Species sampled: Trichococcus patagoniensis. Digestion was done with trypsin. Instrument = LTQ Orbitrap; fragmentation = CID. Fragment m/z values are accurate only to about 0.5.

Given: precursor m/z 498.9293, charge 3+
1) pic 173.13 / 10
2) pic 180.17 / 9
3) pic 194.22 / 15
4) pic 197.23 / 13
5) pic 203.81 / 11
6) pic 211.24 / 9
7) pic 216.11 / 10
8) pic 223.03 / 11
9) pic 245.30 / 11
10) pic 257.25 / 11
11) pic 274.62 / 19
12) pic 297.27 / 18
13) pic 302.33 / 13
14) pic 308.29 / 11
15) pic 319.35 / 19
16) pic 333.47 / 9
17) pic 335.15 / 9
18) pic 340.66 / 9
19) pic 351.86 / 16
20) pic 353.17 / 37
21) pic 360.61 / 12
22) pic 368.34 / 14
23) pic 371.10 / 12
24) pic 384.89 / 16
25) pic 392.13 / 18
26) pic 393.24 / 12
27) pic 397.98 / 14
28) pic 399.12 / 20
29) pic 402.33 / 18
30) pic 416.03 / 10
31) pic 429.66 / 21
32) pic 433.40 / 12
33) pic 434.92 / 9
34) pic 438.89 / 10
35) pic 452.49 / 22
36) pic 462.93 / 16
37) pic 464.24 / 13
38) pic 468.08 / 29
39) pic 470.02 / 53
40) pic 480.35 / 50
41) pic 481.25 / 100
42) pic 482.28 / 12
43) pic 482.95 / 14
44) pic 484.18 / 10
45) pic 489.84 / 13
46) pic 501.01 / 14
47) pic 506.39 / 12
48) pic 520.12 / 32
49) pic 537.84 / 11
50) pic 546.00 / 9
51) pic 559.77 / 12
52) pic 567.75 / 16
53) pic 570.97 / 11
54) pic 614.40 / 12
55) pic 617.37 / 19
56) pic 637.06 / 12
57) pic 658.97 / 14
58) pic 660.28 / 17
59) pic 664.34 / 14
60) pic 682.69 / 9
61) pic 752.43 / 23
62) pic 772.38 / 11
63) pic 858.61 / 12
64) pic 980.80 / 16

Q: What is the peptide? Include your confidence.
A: LDRDTTGVMLFAR, probability 0.95

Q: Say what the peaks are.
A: 429.66 (b8²⁺), 319.35 (y5²⁺), 351.86 (b6²⁺), 506.39 (y4)

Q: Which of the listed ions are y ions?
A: y4 and y5.

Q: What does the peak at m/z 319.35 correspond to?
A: The ion y5²⁺ accounts for m/z 319.35: the last 5 residues (MLFAR), charge 2+.